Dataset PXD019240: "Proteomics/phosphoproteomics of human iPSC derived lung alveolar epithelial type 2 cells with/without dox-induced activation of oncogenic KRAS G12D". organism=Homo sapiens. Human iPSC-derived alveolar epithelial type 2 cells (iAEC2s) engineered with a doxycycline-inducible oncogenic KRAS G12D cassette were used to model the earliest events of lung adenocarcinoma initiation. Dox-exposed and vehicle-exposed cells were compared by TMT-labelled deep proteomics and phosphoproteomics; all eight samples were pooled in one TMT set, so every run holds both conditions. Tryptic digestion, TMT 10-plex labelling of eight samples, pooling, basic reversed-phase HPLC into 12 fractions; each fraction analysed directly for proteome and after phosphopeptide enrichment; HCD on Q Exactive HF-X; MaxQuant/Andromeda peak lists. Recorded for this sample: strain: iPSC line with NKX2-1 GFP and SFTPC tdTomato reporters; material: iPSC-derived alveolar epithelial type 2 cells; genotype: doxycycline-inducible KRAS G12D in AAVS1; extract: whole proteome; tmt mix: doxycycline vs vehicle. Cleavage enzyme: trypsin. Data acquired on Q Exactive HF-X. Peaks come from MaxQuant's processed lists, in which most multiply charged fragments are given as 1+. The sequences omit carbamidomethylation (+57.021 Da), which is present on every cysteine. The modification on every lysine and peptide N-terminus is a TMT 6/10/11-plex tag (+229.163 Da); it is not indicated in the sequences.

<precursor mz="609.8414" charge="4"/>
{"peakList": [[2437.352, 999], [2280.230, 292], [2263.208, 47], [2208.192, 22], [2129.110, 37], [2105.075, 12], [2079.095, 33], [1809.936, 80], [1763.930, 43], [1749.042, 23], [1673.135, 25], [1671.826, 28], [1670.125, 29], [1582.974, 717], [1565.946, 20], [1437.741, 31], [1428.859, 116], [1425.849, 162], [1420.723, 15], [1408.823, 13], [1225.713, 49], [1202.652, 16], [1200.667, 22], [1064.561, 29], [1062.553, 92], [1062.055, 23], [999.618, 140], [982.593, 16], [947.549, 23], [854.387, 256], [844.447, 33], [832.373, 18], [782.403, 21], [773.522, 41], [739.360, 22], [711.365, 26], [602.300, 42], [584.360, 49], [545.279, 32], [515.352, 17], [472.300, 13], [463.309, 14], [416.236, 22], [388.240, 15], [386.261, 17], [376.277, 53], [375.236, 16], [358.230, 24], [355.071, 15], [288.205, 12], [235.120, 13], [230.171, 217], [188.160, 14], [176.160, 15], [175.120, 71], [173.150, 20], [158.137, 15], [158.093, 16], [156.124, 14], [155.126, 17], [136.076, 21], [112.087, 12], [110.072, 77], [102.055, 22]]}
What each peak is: 102.055: imm(E) | 110.072: imm(H) | 112.087: imm(R-NH3) | 230.171: tag ion | 376.277: y1 | 388.240: a2 | 416.236: b2 | 515.352: y2-NH3 | 545.279: b3 | 584.360: internal-PKE | 602.300: b4 | 711.365: a5 | 739.360: b5 | 773.522: y4 | 854.387: b6 | 982.593: y6-NH3 | 999.618: y6 | 1420.723: b9-NH3 | 1437.741: b9 | 1565.946: y9-NH3 | 1582.974: y9
Candidate peptides:
1) GEEGHDPKEPEQLRK (near certain)
PTMs: only the fixed ones | Theoretical neutral mass: 2435.3377 Da | Share of listed intensity explained: 41% | Bonds covered: 8 of 14 | Source protein: Heterogeneous nuclear ribonucleoprotein A3 (HNRNPA3, P51991) | Organism: Homo sapiens